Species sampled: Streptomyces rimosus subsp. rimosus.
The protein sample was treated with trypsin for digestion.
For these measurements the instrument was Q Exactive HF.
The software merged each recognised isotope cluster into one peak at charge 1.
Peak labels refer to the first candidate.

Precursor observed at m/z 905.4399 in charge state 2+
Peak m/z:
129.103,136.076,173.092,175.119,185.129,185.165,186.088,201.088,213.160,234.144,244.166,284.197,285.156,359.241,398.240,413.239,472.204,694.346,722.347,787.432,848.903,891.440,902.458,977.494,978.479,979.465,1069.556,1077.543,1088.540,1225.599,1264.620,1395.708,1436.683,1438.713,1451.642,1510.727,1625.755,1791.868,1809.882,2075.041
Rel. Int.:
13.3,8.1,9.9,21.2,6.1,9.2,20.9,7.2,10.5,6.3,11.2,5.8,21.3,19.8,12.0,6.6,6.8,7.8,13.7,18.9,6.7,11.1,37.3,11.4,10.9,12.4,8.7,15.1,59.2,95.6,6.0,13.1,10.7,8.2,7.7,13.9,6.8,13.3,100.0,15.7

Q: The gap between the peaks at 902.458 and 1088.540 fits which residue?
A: The residue matching the gap of 186.082 is tryptophan (W), residue mass 186.079.

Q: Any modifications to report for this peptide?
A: No, nothing to report.

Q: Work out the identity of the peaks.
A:
173.092 internal AE-28
175.119 y1
185.129 b2
201.088 internal AE
359.241 y3
413.239 internal LDLA
472.204 b5
722.347 b7
787.432 y7
848.903 y15^2+
902.458 y8
1088.540 y9
1225.599 y10
1395.708 y12
1451.642 b13
1510.727 y13
1625.755 y14
1809.882 precursor

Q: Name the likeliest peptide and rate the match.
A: IADDGLHWDAELDLAR
Estimated confidence: 99%